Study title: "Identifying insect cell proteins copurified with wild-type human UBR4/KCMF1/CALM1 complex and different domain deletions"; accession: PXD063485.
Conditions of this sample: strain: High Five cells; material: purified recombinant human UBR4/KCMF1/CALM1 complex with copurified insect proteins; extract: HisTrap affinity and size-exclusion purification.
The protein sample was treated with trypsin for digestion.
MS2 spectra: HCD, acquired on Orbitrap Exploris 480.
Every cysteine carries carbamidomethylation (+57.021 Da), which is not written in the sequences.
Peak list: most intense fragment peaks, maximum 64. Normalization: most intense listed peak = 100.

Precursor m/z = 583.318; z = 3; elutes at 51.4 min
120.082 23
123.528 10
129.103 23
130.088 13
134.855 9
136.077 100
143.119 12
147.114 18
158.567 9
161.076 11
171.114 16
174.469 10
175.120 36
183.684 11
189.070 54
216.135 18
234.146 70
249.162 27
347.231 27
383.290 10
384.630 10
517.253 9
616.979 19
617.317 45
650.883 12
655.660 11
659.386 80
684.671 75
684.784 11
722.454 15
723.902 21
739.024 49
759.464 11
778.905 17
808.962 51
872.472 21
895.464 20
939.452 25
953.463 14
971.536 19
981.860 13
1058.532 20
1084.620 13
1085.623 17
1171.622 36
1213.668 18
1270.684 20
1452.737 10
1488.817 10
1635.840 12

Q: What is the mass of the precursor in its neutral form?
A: 1746.932 Da; that is (m/z − 1.00728) times 3.

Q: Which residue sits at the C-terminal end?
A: Lysine [K].

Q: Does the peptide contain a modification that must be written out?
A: No reportable modification.

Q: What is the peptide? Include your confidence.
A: MGLEPNRLDYLVLSK (prob. 99%)

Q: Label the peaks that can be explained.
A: imm Y (136.077), y11^2 (659.386), y2 (234.146), b2 (189.070), y14^2 (808.962), y3 (347.231), y1-H2O (129.103), y12^2 (723.902), y2-H2O (216.135), y1 (147.114), y6 (722.454), y1-NH3 (130.088), a2 (161.076)

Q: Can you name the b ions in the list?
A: b2.

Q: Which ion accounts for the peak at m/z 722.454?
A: The m/z 722.454 peak is y6, meaning the last 6 residues (YLVLSK), charge 1+.

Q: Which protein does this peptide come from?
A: DNA mismatch repair protein Msh2 (LOC113498334, A0A7E5W1F4), residues 68 to 82.